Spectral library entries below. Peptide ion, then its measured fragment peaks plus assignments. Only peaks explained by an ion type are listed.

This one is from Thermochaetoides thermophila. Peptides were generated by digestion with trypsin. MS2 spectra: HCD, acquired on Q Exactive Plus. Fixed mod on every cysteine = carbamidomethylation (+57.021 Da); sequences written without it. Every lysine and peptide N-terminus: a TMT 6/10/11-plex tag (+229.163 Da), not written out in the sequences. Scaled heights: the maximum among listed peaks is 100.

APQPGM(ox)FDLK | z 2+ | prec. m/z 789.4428
(120.080 6) (F immonium)
(230.170 26) (whole tag)
(273.212 10) (a1)
(301.206 23) (b1)
(376.275 10) (y1)
(398.259 2) (b2)
(489.358 19) (y2)
(494.786 6) (y7-CH4SO²⁺)
(498.322 5) (a3)
(526.317 11) (b3)
(526.785 6) (y7²⁺)
(604.384 4) (y3)
(607.341 2) (y9-CH4SO²⁺)
(639.341 3) (y9²⁺)
(751.453 5) (y4)
(757.441 100) (precursor-CH4SO²⁺)
(891.510 2) (y6-CH4SO)
(988.566 26) (y7-CH4SO)
(1025.525 8) (b8-CH4SO)
(1052.560 12) (y7)
(1089.515 4) (b8)
(1213.679 16) (y9-CH4SO)
(1277.674 7) (y9)
How sure: 0.99

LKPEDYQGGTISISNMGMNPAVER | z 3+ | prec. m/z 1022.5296
(175.118 15) (y1)
(230.169 18) (whole tag)
(304.160 9) (y2)
(343.253 9) (b1)
(350.759 14) (b2²⁺)
(463.806 8) (b4²⁺)
(521.319 100) (b5²⁺)
(554.292 7) (y5-NH3)
(571.319 33) (y5)
(602.851 17) (b6²⁺)
(666.880 45) (b7²⁺)
(685.361 16) (y6)
(695.391 23) (b8²⁺)
(700.511 26) (b2)
(723.902 42) (b9²⁺)
(765.420 45) (b10-H2O²⁺)
(774.426 95) (b10²⁺)
(816.401 10) (y7)
(821.962 26) (b11-H2O²⁺)
(830.968 46) (b11²⁺)
(865.478 64) (b12-H2O²⁺)
(873.422 50) (y8)
(922.019 27) (b13-H2O²⁺)
(931.026 10) (b13²⁺)
(965.537 8) (b14-H2O²⁺)
(974.542 9) (b14²⁺)
(1004.463 23) (y9)
(1016.527 10) (precursor-H2O³⁺)
(1016.856 24) (precursor-NH3³⁺)
(1031.564 11) (b15²⁺)
(1041.633 23) (b5)
(1097.080 7) (b16²⁺)
(1118.506 29) (y10)
(1125.591 6) (b17²⁺)
(1188.508 6) (y11-NH3)
(1204.696 10) (b6)
(1205.538 84) (y11)
(1318.622 23) (y12)
(1332.750 11) (b7)
(1388.627 5) (y13-NH3)
(1405.653 48) (y13)
(1518.734 8) (y14)
How sure: 0.99

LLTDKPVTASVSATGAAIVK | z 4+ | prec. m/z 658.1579
(159.076 5) (internal-AS)
(230.113 5) (internal-ATG)
(230.170 16) (whole tag)
(376.275 57) (y1)
(475.343 100) (y2)
(515.338 24) (b5²⁺)
(588.427 43) (y3)
(613.400 21) (b7²⁺)
(654.920 4) (b8-H2O²⁺)
(663.923 12) (b8²⁺)
(672.418 9) (b4)
(699.441 26) (b9²⁺)
(730.503 7) (y5)
(733.952 37) (b10-H2O²⁺)
(742.957 40) (b10²⁺)
(783.487 14) (b11-H2O²⁺)
(787.523 17) (y6)
(792.491 37) (b11²⁺)
(827.002 21) (b12-H2O²⁺)
(836.006 27) (b12²⁺)
(862.520 17) (b13-H2O²⁺)
(871.525 16) (b13²⁺)
(888.571 5) (y7)
(913.044 4) (b14-H2O²⁺)
(922.050 9) (b14²⁺)
(941.553 10) (b15-H2O²⁺)
(950.560 20) (b15²⁺)
(986.079 25) (b16²⁺)
(1021.599 15) (b17²⁺)
How sure: 0.99

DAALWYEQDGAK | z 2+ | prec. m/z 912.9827
(136.075 5) (Y immonium)
(159.091 8) (W immonium)
(230.170 60) (whole tag)
(301.113 8) (internal-QDG)
(345.196 36) (b1)
(376.275 76) (y1)
(388.238 12) (a2)
(416.233 34) (b2)
(447.310 8) (y2)
(459.275 14) (a3)
(487.270 78) (b3)
(504.333 100) (y3)
(572.355 18) (a4)
(600.354 97) (b4)
(602.334 8) (y4-NH3)
(619.360 66) (y4)
(730.393 7) (y5-NH3)
(747.421 24) (y5)
(758.438 16) (a5)
(786.434 53) (b5)
(858.449 7) (y6-H2O)
(876.462 38) (y6)
(903.975 19) (precursor-H2O²⁺)
(904.471 26) (precursor-NH3²⁺)
(949.497 30) (b6)
(1039.523 53) (y7)
(1078.538 24) (b7)
(1206.595 9) (b8)
(1225.601 51) (y8)
(1321.630 56) (b9)
(1338.685 25) (y9)
(1409.718 10) (y10)
(1449.684 6) (b11)
(1480.766 14) (y11)
How sure: 0.99